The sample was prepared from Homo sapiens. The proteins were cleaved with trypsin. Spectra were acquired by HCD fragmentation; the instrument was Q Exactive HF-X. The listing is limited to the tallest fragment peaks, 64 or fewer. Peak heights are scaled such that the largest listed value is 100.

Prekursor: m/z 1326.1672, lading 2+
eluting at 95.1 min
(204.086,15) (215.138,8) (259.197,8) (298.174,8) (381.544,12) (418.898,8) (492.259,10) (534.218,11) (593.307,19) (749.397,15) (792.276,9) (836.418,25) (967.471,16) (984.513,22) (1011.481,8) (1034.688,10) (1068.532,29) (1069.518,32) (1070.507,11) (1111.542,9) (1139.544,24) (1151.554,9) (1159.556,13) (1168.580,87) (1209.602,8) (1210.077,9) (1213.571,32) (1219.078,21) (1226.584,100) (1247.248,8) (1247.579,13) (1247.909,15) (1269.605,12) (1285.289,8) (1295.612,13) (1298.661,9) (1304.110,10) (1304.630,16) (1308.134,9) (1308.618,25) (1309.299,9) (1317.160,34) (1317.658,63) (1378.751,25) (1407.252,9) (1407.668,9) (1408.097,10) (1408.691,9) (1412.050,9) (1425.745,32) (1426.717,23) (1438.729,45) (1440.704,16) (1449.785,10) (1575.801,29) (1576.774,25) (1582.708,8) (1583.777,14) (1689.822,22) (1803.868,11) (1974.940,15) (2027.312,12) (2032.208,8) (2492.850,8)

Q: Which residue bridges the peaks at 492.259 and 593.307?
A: The gap equals 101.048 and corresponds to threonine (T), which has a residue mass of 101.048.

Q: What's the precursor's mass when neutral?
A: Mass (neutral) 2650.320 Da, computed as (m/z − 1.00728) × 2.

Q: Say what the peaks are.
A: 492.26 (y4), 593.31 (y5 +T), 749.40 (y7 +GV), 836.42 (y8 +S), 967.47 (y9 +M), 1068.53 (y10 +T), 1139.54 (y11 +A), 1226.58 (y12 +S), 1438.73 (y14 +LV), 1575.80 (y15 +H), 1689.82 (y16 +N), 1974.94 (y19 +GDL), 1069.52 (y20^2 +Y), 1168.58 (y22^2 +PT), 1219.08 (y23^2 +T), 1269.61 (y24^2 +T), 215.14 (b2 +LT), 1213.57 (b11), 1425.75 (b13 +LV), 1583.78 (b15 +SA), 1308.62 (y13-NH3), 1111.54 (y21-NH3^2), 1159.56 (y22-H2O^2), 1210.08 (y23-H2O^2), 298.17 (b3-H2O), 1408.69 (b13-NH3), 1317.16 (precursor-H2O^2), 1317.66 (precursor-NH3^2), 534.22 (int. PTYGD)

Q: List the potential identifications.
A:
- LTTPTYGDLNHLVSATMSGVTTCLR (99%)